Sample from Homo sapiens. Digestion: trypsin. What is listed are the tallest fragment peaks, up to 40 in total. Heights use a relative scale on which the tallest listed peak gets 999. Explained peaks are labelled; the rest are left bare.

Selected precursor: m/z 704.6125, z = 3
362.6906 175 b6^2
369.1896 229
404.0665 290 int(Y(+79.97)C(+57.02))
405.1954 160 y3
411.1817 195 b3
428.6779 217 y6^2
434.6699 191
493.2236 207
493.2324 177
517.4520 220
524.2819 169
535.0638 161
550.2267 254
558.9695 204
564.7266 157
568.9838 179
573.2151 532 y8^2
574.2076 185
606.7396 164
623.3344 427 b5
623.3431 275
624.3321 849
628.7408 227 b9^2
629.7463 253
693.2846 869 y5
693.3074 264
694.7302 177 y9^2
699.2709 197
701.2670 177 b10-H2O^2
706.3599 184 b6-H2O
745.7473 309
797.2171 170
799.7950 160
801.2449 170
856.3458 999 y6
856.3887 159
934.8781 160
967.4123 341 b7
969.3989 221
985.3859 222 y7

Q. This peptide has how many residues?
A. It has 15 residues.

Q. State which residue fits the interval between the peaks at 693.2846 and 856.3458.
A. The match is tyrosine (Y): gap 163.0612, residue mass 163.0633.

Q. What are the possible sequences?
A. LHC(+57.02)IVTY(+79.97)C(+57.02)EYC(+57.02)QEEK [near certain]